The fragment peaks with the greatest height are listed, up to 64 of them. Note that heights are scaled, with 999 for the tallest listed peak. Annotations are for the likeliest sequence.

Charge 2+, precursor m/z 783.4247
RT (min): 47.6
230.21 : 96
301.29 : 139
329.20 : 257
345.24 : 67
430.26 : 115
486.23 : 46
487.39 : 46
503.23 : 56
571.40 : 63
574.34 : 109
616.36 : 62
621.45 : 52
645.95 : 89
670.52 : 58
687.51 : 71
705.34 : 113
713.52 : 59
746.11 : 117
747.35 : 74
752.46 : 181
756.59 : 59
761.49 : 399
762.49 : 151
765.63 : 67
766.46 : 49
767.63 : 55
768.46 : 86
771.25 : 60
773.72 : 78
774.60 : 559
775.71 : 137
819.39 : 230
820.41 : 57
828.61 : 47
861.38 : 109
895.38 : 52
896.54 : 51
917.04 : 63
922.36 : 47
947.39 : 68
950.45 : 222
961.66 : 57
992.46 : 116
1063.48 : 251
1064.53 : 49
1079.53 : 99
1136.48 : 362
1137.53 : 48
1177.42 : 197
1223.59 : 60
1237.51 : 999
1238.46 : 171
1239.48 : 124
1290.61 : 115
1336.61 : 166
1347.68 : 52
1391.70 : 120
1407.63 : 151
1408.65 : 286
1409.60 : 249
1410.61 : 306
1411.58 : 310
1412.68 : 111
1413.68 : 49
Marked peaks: y4+ at 503.23, y5+ +L at 616.36, y7+ +NM at 861.38, y8+ +M at 992.46, y9+ +S at 1079.53, y10+ +G at 1136.48, y11+ +T at 1237.51, b1+ +[+229.1629]-V at 329.20, b2+ +T at 430.26, b4+ +GS at 574.34, b5+ +M at 705.34, b6+ +N at 819.39, b7+ +M at 950.45, b8+ +L at 1063.48, b9+ +N at 1177.42, b10+ +L at 1290.61, b11+ +T at 1391.70, y4-NH3+ at 486.23, a1+ at 301.29, a7+ at 922.36, precursor-H2O++ at 774.60, b6+ 13C at 820.41, b8+ 13C at 1064.53, y10+ 13C at 1137.53, y11+ 13C at 1238.46
Putative IDs:
1. [+229.1629]-VTGSMNMLNLTR - very high, 99%
Formula: C62[13C]4H117N18[15N]O20S2
Error: +5.1 ppm
From protein: Small ribosomal subunit protein uS5m (Mrps5, Q99N87)
Protein's organism: Mus musculus
Residues whose order the peaks leave open: none

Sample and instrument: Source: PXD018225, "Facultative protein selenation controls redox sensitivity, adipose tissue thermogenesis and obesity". The sample comes from Mus musculus. The enzyme used for digestion was trypsin. Tandem mass spectra were obtained on LTQ Orbitrap Velos by means of CID fragmentation. The fragment scans are low resolution (about ±0.5 m/z).